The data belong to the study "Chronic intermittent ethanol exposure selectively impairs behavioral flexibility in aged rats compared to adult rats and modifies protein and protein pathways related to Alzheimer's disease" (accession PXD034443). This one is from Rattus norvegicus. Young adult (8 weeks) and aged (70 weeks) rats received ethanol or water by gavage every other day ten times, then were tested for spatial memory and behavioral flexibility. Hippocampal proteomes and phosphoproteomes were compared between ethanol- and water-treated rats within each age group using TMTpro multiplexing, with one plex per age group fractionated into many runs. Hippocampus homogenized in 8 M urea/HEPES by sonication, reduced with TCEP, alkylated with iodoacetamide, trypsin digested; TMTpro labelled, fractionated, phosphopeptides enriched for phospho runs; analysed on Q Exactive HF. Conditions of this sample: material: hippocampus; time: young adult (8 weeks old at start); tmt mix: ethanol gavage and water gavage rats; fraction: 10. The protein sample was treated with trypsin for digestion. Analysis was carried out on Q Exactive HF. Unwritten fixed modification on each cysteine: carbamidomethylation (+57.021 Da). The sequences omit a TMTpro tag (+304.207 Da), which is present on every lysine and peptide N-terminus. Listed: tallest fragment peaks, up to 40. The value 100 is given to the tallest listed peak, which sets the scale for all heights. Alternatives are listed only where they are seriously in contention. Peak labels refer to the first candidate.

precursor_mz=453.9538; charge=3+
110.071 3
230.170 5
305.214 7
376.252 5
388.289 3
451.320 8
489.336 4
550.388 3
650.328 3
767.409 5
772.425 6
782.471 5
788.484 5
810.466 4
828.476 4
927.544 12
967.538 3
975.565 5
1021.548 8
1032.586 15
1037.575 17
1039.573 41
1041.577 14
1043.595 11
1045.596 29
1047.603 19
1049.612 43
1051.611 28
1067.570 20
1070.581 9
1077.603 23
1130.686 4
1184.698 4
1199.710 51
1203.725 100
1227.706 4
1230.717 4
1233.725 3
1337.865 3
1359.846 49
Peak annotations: 451.32 (y1 +K) | 550.39 (y2 +V) | 376.25 (b1 +A) | 489.34 (b2 +I) | 810.47 (b5 +LGE(+21.98)) | 782.47 (a5) | 1359.85 (prec) | 305.21 (cleaved tag)
Possible identities:
* AILGEVK and a sodium ion in place of a proton (+21.982 Da), position not fixed by the fragments 40%
Measured neutral mass: 1358.840 Da